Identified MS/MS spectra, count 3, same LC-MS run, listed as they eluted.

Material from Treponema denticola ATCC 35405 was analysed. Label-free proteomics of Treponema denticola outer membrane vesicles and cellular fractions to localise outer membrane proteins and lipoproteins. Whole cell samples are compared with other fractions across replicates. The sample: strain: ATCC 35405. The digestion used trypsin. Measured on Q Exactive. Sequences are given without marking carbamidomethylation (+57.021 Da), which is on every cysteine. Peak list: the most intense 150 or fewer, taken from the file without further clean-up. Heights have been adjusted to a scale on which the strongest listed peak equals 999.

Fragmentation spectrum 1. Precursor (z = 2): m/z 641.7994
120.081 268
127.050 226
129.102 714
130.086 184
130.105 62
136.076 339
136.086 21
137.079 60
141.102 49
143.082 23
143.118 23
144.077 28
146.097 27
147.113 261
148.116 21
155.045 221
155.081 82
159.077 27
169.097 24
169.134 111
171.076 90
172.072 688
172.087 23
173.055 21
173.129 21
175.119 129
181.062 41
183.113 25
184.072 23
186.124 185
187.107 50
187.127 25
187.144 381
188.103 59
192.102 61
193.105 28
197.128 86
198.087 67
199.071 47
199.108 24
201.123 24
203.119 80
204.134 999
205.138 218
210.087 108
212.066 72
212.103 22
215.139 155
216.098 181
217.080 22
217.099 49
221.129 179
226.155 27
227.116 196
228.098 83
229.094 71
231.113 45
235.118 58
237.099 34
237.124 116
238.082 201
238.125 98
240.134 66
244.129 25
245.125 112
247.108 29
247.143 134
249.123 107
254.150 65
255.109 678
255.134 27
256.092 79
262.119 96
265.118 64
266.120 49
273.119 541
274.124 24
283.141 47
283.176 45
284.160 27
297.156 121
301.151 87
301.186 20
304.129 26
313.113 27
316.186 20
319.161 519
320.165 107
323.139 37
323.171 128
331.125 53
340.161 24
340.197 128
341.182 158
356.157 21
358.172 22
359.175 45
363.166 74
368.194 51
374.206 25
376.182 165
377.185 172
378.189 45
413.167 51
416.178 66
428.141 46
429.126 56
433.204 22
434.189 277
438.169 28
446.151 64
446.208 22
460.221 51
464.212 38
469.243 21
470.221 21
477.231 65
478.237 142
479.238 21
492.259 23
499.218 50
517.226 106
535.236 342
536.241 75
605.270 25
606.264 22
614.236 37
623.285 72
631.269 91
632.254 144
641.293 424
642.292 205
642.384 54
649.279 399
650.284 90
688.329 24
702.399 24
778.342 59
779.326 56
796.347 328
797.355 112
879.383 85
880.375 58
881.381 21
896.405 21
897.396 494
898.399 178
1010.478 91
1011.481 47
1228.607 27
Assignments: 147.113 y1, 204.134 y2, 319.161 y3, 434.189 y4, 535.236 y5, 649.279 y6, 796.347 y7, 897.396 y8, 1010.478 y9, 172.072 b2, 273.119 b3, 129.102 y1-H2O, 130.086 y1-NH3, 186.124 y2-H2O, 187.107 y2-NH3, 301.151 y3-H2O, 416.178 y4-H2O, 517.226 y5-H2O, 631.269 y6-H2O, 632.254 y6-NH3, 778.342 y7-H2O, 779.326 y7-NH3, 879.383 y8-H2O, 880.375 y8-NH3, 155.045 b2-NH3, 255.109 b3-H2O, 256.092 b3-NH3, 368.194 b4-H2O, 469.243 b5-H2O, 470.221 b5-NH3, 144.077 a2, 245.125 a3, 173.055 int. DG, 187.144 int. TL-CO, 188.103 int. NT-CO, 197.128 int. TL-H2O, 198.087 int. NT-H2O, 199.071 int. TN[+0.9840]-H2O, 215.139 int. TL, 216.098 int. NT, 217.080 int. TN[+0.9840], 221.129 int. TF-CO, 231.113 int. TF-H2O, 249.123 int. TF, 262.119 int. FN, 313.113 int. NTN[+0.9840]-H2O, 316.186 int. TLT, 331.125 int. NTN[+0.9840], 363.166 int. TFN, 446.151 int. NTN[+0.9840]D, 464.212 int. TFNT, 120.081 F immonium, 130.105 y1-H2O 13C, 148.116 y1 13C, 187.127 y2-H2O 13C, 205.138 y2 13C, 217.099 int. NT 13C, 274.124 b3 13C, 320.165 y3 13C, 536.241 y5 13C, 650.284 y6 13C, 797.355 y7 13C, 881.381 y8-NH3 13C, 898.399 y8 13C, 1011.481 y9 13C
Call: GNTLTFNTN[+0.9840]DGK (prob. 99%)
Bond coverage: 10 of 11
Protein match: Outer membrane protein beta-barrel domain-containing protein (TDE_2508, Q73JV3)
Location: 381-392
Species: Treponema denticola

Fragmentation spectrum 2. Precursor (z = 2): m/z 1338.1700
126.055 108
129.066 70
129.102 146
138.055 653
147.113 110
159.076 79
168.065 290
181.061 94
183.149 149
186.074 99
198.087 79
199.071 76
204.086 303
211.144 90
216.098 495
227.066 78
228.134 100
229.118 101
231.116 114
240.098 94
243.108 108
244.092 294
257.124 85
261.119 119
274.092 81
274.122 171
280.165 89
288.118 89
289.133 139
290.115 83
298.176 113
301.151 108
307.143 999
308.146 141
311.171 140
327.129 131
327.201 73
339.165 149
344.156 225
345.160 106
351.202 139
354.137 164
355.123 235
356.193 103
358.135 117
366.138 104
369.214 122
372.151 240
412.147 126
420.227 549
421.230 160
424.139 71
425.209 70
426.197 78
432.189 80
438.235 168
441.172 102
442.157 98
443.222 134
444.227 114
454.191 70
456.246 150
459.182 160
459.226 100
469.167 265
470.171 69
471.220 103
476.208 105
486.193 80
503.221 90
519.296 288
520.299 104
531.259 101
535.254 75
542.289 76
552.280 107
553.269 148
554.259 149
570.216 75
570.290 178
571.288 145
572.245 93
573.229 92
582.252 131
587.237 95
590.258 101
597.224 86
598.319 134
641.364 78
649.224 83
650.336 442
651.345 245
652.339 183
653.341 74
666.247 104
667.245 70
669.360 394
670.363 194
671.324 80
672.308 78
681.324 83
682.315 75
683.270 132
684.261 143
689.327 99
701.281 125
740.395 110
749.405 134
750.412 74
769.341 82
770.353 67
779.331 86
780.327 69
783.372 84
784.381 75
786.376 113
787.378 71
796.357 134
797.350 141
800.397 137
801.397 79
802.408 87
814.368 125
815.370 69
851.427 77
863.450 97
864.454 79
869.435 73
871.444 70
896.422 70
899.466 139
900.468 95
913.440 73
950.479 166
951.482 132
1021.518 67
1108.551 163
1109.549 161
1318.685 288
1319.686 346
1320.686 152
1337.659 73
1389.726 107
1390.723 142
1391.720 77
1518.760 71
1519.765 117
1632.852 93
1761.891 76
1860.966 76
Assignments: 147.113 y1, 307.143 y2, 420.227 y3, 519.296 y4, 650.336 y5, 749.405 y6, 863.450 y7, 950.479 y8, 1021.518 y9, 1108.551 y10, 1318.685 y12, 1389.726 y13, 1518.760 y14, 216.098 b2, 344.156 b3, 459.182 b4, 587.237 b5, 701.281 b7, 814.368 b8, 913.440 b9, 129.102 y1-H2O, 289.133 y2-H2O, 290.115 y2-NH3, 198.087 b2-H2O, 199.071 b2-NH3, 327.129 b3-NH3, 441.172 b4-H2O, 442.157 b4-NH3, 570.216 b5-NH3, 683.270 b7-H2O, 684.261 b7-NH3, 796.357 b8-H2O, 797.350 b8-NH3, 786.376 a8, 228.134 int. GGI, 243.108 int. QGG, 280.165 int. PIS-H2O, 298.176 int. PIS, 301.151 int. SNV, 327.201 int. GGIV, 345.160 int. NVM, 356.193 int. QGGI, 358.135 int. DQGG, 369.214 int. APIS, 372.151 int. QQD, 432.189 int. SNVM, 444.227 int. NVMV, 456.246 int. PISAS, 570.290 int. PISASN, 308.146 y2 13C, 421.230 y3 13C, 520.299 y4 13C, 571.288 int. PISASN 13C, 651.345 y5 13C, 750.412 y6 13C, 787.378 a8 13C, 815.370 b8 13C, 864.454 y7 13C, 951.482 y8 13C, 1109.549 y10 13C, 1319.686 y12 13C, 1320.686 y12 13C2, 1390.723 y13 13C, 1391.720 y13 13C2, 1519.765 y14 13C
Call: SQQDQGGIVEIEAPISASNVMVICK isolated at M+2 (prob. 99%)
Bond coverage: 20 of 24
Protein match: Large ribosomal subunit protein uL24 (rplX, Q73PM1)
Location: 53-77
Species: Treponema denticola

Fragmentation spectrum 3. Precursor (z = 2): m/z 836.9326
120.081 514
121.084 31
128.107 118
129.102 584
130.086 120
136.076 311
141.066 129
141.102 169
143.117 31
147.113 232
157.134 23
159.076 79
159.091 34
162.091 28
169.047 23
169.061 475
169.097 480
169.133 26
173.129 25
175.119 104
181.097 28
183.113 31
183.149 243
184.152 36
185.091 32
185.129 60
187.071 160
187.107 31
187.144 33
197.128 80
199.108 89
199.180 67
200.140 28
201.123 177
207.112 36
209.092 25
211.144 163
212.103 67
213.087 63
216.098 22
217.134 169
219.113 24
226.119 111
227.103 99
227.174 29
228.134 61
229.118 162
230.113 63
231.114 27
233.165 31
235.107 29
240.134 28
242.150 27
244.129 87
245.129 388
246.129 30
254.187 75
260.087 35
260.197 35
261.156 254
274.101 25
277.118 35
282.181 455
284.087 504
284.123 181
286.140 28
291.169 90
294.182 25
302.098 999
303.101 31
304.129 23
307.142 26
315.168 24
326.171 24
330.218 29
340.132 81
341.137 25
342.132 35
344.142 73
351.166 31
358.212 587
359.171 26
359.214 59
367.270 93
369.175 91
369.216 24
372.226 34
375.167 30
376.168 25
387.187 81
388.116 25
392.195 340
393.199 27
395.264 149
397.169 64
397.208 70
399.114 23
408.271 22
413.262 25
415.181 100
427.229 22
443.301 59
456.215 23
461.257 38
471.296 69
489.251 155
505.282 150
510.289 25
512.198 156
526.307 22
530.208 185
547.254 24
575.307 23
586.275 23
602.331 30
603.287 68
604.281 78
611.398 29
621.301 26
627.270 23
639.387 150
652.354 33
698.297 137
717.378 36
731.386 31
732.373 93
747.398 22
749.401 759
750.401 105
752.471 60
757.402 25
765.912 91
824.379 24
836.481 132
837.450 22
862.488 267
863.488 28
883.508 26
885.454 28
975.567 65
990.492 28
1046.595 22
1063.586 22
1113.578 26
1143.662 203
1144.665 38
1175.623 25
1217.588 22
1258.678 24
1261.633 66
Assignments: 147.113 y1, 261.156 y2, 392.195 y3, 505.282 y4, 652.354 y5, 749.401 y6, 862.488 y7, 975.567 y8, 1046.595 y9, 1143.662 y10, 1258.678 y11, 187.071 b2, 302.098 b3, 415.181 b4, 530.208 b5, 627.270 b6, 698.297 b7, 129.102 y1-H2O, 130.086 y1-NH3, 244.129 y2-NH3, 375.167 y3-NH3, 732.373 y6-NH3, 169.061 b2-H2O, 284.087 b3-H2O, 397.169 b4-H2O, 512.198 b5-H2O, 159.076 a2, 274.101 a3, 387.187 a4, 141.102 int. PA-CO, 157.134 int. AI-CO, 169.097 int. PA, 183.149 int. LP-CO, 185.091 int. DP-CO, 185.129 int. AI, 199.180 int. IL-CO, 201.123 int. DL-CO, 211.144 int. LP, 213.087 int. DP, 217.134 int. PF-CO, 227.174 int. IL, 229.118 int. DL, 245.129 int. PF, 282.181 int. PAI, 284.123 int. DPA, 286.140 int. GDL, 326.171 int. LDP, 344.142 int. DLD, 358.212 int. LPF, 359.171 int. IMN, 395.264 int. PAIL, 397.208 int. LDPA, 471.296 int. ILPF, 489.251 int. PFIM, 639.387 int. PAILPF, 120.081 F immonium, 121.084 F immonium 13C, 184.152 int. LP-CO 13C, 303.101 b3 13C, 359.214 int. LPF 13C, 393.199 y3 13C, 750.401 y6 13C, 863.488 y7 13C, 1144.665 y10 13C
Call: [+42.0106]-SGDLDPAILPFIMNK (prob. 85%)
Bond coverage: 13 of 14
Protein match: Acetate kinase (ackA, Q73P66)
Location: 242-256
Species: Treponema denticola